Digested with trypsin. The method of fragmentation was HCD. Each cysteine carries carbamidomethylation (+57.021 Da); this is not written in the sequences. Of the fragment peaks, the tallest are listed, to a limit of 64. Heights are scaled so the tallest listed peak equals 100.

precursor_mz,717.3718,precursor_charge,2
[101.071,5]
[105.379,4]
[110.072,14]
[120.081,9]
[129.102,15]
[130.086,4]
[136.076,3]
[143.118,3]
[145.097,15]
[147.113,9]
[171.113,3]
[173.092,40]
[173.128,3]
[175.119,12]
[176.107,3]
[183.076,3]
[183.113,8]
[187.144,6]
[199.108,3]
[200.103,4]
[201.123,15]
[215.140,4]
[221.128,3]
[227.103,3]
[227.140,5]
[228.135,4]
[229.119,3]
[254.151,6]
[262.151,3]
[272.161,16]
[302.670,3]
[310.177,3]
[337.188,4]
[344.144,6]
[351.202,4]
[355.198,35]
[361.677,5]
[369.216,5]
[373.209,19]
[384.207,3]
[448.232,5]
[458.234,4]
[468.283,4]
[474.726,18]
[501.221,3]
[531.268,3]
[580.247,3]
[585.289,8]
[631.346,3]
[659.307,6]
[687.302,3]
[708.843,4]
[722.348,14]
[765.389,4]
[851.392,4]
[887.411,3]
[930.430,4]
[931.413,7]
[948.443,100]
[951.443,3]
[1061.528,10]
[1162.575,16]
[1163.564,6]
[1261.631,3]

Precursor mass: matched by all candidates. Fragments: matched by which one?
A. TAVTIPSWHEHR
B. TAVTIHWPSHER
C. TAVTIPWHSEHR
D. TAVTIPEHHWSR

D

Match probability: 0.99
Peak labels: 110.072 is imm. H, 143.118 is int. AV-CO, 145.097 is a2, 171.113 is int. AV, 173.092 is b2, 173.128 is int. VT-CO, 175.119 is y1, 183.113 is int. VT-H2O, 187.144 is int. TI-CO, 199.108 is int. PE-CO, 201.123 is int. VT, 215.140 is int. TI, 227.103 is int. PE, 254.151 is b3-H2O, 262.151 is y2, 272.161 is b3, 355.198 is b4-H2O, 373.209 is b4, 448.232 is y3, 468.283 is b5-H2O, 474.726 is y7++, 501.221 is int. PEHH, 531.268 is y8++, 585.289 is y4, 687.302 is int. PEHHW, 722.348 is y5, 851.392 is y6, 930.430 is y7-H2O, 931.413 is y7-NH3, 948.443 is y7, 1061.528 is y8, 1162.575 is y9